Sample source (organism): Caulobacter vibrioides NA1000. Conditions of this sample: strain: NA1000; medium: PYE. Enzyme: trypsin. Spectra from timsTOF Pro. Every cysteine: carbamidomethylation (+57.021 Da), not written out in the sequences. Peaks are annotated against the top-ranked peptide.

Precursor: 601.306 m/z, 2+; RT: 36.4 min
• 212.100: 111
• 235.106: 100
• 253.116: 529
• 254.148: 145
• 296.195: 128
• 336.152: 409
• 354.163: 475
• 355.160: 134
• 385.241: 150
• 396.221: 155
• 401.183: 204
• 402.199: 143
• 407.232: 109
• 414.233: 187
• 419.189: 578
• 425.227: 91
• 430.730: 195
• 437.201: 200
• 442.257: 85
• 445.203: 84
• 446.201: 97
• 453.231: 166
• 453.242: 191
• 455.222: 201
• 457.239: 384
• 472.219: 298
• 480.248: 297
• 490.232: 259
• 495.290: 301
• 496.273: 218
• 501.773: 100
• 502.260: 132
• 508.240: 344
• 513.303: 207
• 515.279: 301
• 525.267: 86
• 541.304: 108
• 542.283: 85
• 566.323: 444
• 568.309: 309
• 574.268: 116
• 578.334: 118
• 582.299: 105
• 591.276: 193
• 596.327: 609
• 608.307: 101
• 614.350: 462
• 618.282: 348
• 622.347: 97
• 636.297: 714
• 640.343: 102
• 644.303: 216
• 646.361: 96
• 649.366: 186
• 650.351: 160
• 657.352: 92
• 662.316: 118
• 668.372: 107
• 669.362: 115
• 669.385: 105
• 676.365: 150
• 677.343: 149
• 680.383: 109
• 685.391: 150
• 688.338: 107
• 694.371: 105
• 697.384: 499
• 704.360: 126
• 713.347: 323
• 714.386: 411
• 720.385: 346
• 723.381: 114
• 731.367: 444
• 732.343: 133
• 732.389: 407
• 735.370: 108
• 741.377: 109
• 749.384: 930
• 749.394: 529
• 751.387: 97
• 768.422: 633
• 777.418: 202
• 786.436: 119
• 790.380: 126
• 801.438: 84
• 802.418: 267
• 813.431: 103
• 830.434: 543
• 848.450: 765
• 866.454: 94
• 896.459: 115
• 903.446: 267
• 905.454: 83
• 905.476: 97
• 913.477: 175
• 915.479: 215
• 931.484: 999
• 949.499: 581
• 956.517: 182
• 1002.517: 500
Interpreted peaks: 253.116 -> y2 +AY, 354.163 -> y3 +T, 453.231 -> y4 +V, 566.323 -> y5 +L, 694.371 -> y6 +Q, 866.454 -> y8 +TA, 235.106 -> b2 +AY, 336.152 -> b3 +T, 437.201 -> b4 +T, 508.240 -> b5 +A, 636.297 -> b6 +Q, 749.384 -> b7 +L, 848.450 -> b8 +V, 949.499 -> b9 +T, 676.365 -> y6-H2O, 677.343 -> y6-NH3, 419.189 -> b4-H2O, 490.232 -> b5-H2O, 618.282 -> b6-H2O, 731.367 -> b7-H2O, 732.343 -> b7-NH3, 830.434 -> b8-H2O, 931.484 -> b9-H2O, 1002.517 -> b10-H2O, 385.241 -> internal LVTA, 402.199 -> internal TTAQ, 414.233 -> internal TAQL
Best match: AYTTAQLVTAY
Estimated confidence: secure
Measured neutral mass: 1200.597 Da